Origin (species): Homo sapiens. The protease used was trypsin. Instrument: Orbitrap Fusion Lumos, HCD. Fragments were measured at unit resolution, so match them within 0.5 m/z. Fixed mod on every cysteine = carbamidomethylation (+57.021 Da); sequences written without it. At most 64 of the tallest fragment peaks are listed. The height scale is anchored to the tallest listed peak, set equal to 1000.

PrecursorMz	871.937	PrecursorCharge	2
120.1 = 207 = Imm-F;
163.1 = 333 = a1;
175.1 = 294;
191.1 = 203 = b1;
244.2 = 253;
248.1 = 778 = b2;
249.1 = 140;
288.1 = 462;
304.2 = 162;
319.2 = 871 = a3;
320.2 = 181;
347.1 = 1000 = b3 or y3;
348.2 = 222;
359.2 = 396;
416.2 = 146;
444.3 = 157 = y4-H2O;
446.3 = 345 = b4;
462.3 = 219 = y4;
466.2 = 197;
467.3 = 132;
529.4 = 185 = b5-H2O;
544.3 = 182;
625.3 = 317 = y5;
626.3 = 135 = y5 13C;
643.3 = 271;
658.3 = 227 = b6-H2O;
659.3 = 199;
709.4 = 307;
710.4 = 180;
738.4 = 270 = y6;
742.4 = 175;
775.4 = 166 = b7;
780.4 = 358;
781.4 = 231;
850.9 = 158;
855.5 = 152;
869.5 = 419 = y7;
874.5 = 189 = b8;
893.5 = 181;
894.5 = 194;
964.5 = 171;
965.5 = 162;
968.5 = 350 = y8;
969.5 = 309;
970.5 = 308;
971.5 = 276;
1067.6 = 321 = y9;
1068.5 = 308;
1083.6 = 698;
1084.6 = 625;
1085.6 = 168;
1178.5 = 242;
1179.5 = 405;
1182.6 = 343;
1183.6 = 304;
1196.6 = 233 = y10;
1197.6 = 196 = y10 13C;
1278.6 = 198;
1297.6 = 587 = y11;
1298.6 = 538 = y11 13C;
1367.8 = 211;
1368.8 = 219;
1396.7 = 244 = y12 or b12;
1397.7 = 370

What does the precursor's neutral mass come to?
1741.859 Da, found by subtracting 1.00728 from the m/z and multiplying the difference by 2.

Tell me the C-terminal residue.
Residue: lysine (K).

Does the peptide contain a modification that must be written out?
Yes. Modification list: carbamylation on the N-terminus.

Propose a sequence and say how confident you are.
1. (carb)-FGVVTEVVMIYDAEK (fairly high)